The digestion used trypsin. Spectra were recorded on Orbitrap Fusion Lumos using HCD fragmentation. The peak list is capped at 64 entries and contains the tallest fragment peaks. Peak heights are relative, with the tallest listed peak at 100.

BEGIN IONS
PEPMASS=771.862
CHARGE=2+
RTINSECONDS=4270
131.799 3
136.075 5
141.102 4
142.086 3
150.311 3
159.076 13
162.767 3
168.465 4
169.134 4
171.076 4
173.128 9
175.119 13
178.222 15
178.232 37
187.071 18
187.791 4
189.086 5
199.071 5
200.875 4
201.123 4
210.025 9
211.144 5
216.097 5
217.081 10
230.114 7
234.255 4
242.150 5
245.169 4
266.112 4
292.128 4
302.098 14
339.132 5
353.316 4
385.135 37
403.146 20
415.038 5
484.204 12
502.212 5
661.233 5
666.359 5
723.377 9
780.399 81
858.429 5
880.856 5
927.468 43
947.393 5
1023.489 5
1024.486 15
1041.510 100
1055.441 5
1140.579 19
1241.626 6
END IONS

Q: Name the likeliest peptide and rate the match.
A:
1. DADTVNFGGSSFGLR, 0.99

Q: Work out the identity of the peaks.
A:
y10 1041.51
y8 780.40
y9 927.47
b4-H2O 385.14
b4 403.15
y11 1140.58
b2 187.07
y10-NH3 1024.49
b3 302.10
y1 175.12
a2 159.08
b5-H2O 484.20
internal-DT 217.08
y7 723.38
internal-TV-CO 173.13
y12 1241.63
internal-DT-CO 189.09
y6 666.36
b5 502.21
internal-DT-H2O 199.07
internal-SFG 292.13
internal-TV 201.12

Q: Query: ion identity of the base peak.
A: m/z 1041.510: y10, the last 10 residues (NFGGSSFGLR), charge 1+.

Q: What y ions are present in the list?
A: y1, y6, y7, y8, y9, y10, y11 and y12.

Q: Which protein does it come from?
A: Uncharacterized protein (A0A8W8NUN4, Magallana gigas), residues 52 to 66.

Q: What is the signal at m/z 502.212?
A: The peak at m/z 502.212 is the ion b5, which here means the first 5 residues (DADTV), charge 1+.